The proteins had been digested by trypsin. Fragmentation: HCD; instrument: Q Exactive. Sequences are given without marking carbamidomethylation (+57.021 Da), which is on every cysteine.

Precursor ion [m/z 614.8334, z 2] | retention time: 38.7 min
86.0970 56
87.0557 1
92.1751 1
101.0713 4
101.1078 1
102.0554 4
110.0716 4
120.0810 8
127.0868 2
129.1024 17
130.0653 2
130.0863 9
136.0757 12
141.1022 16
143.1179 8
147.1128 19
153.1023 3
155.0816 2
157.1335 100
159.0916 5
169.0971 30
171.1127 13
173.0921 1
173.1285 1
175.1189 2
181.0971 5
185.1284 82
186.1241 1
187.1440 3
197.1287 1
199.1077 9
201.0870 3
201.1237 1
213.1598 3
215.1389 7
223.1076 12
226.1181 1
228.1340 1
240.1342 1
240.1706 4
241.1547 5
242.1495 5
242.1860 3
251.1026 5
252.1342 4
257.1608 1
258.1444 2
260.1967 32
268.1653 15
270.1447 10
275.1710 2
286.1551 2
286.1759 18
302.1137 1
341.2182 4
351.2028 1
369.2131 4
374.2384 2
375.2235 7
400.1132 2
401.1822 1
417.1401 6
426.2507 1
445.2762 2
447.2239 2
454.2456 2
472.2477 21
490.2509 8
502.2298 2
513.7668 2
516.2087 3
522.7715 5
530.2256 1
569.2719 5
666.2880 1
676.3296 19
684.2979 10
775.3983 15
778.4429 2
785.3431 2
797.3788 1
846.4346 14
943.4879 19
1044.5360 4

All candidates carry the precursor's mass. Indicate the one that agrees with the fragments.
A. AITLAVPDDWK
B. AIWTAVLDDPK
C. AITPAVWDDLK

Answer: C
b and y ions matched: 7 for A, 5 for B and 13 for C.

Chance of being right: 0.99
Annotation:
86.10: imm L/I
101.11: imm K
129.10: y1-H2O
130.09: y1-NH3
141.10: internal-PA-CO
143.12: internal-AV-CO
147.11: y1
157.13: a2
159.09: imm W
169.10: internal-PA
171.11: internal-AV
181.10: internal-TP-H2O
185.13: b2
187.14: internal-IT-CO
197.13: internal-IT-H2O
199.11: internal-TP
215.14: internal-IT
242.19: y2-H2O
252.13: internal-TPA-H2O
260.20: y2
268.17: b3-H2O
270.14: internal-TPA
286.16: internal-VW
286.18: b3
302.11: internal-WD
369.21: internal-TPAV
375.22: y3
401.18: internal-VWD
417.14: internal-WDD
454.25: internal-PAVW
472.25: y8²⁺
490.25: y4
513.77: y9-H2O²⁺
516.21: internal-VWDD
522.77: y9²⁺
530.23: internal-WDDL
569.27: internal-PAVWD
676.33: y5
684.30: internal-PAVWDD
775.40: y6
846.43: y7
943.49: y8
1044.54: y9